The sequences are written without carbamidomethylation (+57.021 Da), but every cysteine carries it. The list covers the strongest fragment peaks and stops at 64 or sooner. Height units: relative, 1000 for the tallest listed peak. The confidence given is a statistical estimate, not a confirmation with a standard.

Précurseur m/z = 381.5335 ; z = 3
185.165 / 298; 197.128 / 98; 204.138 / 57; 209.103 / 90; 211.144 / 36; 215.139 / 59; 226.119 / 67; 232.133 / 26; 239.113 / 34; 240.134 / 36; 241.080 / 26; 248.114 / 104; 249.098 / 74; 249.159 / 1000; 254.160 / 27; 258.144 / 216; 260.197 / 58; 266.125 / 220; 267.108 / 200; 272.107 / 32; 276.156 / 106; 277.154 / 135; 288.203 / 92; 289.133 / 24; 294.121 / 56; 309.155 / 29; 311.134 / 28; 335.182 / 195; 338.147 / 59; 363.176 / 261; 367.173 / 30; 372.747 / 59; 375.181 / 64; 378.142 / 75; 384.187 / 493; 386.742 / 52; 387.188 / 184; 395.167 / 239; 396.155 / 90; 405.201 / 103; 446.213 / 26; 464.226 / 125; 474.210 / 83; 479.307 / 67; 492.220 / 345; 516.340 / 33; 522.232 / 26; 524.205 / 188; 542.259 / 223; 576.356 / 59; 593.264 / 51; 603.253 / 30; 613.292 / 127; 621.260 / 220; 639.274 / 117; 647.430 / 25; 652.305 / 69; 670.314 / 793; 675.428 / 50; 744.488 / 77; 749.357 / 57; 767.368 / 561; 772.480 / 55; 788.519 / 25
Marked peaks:
m/z 276.156: y2
m/z 405.201: y3
m/z 542.259: y4
m/z 613.292: y5
m/z 670.314: y6
m/z 767.368: y7
m/z 384.187: y7^2
m/z 277.154: b2
m/z 258.144: y2-18
m/z 387.188: y3-18
m/z 652.305: y6-18
m/z 749.357: y7-18
m/z 375.181: y7-18^2
m/z 249.159: a2
m/z 197.128: internal-VP
m/z 209.103: internal-AH
m/z 226.119: internal-PGA
m/z 239.113: internal-HE-28
m/z 249.098: internal-HE-18
m/z 266.125: internal-GAH
m/z 267.108: internal-HE
m/z 338.147: internal-AHE
m/z 363.176: internal-PGAH
m/z 395.167: internal-GAHE
m/z 492.220: internal-PGAHE
m/z 621.260: internal-PGAHEE
Best match: YIVPGAHEEK
Est. probability: 99%
Explained intensity: 71%
Bonds covered: 7 of 9
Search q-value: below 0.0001
Species: Leishmania mexicana
Measured neutral mass: 1141.579 Da

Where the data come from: Organism(s): Leishmania mexicana MHOM/GT/2001/U1103. The study asks how loss of the axonemal protein CFAP44 changes the protein composition of the Leishmania mexicana flagellar axoneme. Flagellar skeletons were purified from CFAP44 knockout promastigotes and the parental Cas9 T7 line and compared by label-free quantitative proteomics. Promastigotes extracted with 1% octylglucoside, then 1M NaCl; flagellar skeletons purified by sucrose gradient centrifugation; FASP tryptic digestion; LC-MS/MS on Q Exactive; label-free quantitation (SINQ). Sample details: strain: MHOM/GT/2001/U1103 Cas9 T7; material: flagellar skeletons (axonemes) of promastigotes; genotype: parental (Cas9 T7); extract: detergent- and salt-insoluble flagellar skeleton fraction. The proteins had been digested by trypsin. How were the spectra acquired? On Q Exactive, using HCD.